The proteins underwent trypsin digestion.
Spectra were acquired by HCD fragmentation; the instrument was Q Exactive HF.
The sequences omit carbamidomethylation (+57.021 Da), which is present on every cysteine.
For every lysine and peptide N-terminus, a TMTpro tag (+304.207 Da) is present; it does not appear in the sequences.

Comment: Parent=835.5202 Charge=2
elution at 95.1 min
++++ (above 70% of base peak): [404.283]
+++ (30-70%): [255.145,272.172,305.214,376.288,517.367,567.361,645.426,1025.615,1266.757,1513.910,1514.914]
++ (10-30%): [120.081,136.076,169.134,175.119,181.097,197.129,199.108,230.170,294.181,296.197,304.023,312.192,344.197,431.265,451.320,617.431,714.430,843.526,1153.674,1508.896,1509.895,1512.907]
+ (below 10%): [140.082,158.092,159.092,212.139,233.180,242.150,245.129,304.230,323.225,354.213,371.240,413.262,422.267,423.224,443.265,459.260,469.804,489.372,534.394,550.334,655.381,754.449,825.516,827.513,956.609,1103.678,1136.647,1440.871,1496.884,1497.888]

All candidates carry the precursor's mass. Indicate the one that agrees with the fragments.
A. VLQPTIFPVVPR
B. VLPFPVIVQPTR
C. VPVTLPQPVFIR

Best fit: A

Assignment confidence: 0.99
Ions assigned: 175.119 y1 | 272.172 y2 | 371.240 y3 | 567.361 y5 | 714.430 y6 | 827.513 y7 | 1025.615 y9 | 1153.674 y10 | 1266.757 y11 | 404.283 b1 | 517.367 b2 | 645.426 b3 | 843.526 b5 | 956.609 b6 | 1103.678 b7 | 158.092 y1-NH3 | 255.145 y2-NH3 | 354.213 y3-NH3 | 550.334 y5-NH3 | 1136.647 y10-NH3 | 825.516 b5-H2O | 376.288 a1 | 489.372 a2 | 617.431 a3 | 169.134 int. PV-CO | 181.097 int. PT-H2O | 197.129 int. PV | 199.108 int. PT | 242.150 int. LQ | 245.129 int. FP | 294.181 int. PTI-H2O | 296.197 int. PVV | 312.192 int. PTI | 344.197 int. FPV | 443.265 int. FPVV | 459.260 int. PTIF | 655.381 int. PTIFPV | 120.081 imm F | 305.214 whole tag